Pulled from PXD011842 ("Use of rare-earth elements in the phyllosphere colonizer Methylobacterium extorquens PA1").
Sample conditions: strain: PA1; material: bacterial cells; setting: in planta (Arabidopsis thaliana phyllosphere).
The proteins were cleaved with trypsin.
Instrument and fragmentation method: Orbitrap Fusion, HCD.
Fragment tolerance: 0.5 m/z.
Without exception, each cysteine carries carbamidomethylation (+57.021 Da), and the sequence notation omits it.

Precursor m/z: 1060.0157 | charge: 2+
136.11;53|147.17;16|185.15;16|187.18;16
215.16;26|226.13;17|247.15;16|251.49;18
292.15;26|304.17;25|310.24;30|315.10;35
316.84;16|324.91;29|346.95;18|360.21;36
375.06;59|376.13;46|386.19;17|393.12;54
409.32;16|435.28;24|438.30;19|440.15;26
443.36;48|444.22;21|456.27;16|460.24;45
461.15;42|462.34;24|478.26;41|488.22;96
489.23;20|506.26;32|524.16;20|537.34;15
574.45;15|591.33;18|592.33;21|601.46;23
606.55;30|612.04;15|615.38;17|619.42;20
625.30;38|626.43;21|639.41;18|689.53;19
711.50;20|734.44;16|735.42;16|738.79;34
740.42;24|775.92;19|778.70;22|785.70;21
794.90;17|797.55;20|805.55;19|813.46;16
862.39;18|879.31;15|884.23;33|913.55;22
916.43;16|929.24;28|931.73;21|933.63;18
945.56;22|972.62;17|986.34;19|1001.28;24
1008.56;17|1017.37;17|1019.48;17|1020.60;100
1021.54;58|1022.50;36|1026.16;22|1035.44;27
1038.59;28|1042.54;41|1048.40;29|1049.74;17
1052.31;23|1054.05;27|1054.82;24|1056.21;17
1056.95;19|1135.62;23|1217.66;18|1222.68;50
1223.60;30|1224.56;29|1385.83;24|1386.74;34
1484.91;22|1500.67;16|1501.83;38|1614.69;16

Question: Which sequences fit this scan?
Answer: AGYTLLDYSDPNALTDVYK
Est. probability: 99%

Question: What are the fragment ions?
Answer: imm(Y) at 136.11 | y1+ at 147.17 | b3+ at 292.15 | y2+ at 310.24 | b4+ at 393.12 | y3+ at 409.32 | a5+ at 478.26 | b5-H2O+ at 488.22 | b5-H2O+ isotope at 489.23 | b5+ at 506.26 | y4+ at 524.16 | a6+ at 591.33 | b6-H2O+ at 601.46 | y11++ at 612.04 | b6+ at 619.42 | y5+ at 625.30 | b7+ at 734.44 | y9+ at 1020.60 | y9+ isotope at 1021.54 | y10+ at 1135.62 | y11+ at 1222.68 | y11+ isotope at 1223.60 | y12+ at 1385.83 | y13+ at 1500.67

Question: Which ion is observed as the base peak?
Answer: The peak at m/z 1020.60 is y9+: the last 9 residues (PNALTDVYK), charge 1+.

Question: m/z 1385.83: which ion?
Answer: Identity of m/z 1385.83: y12+ - the last 12 residues (YSDPNALTDVYK), charge 1+.

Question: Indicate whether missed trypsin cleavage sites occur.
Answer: Missed cleavages: none.

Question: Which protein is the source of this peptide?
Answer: Protein translocase subunit SecA (secA, B7KUB4), residues 459 to 477.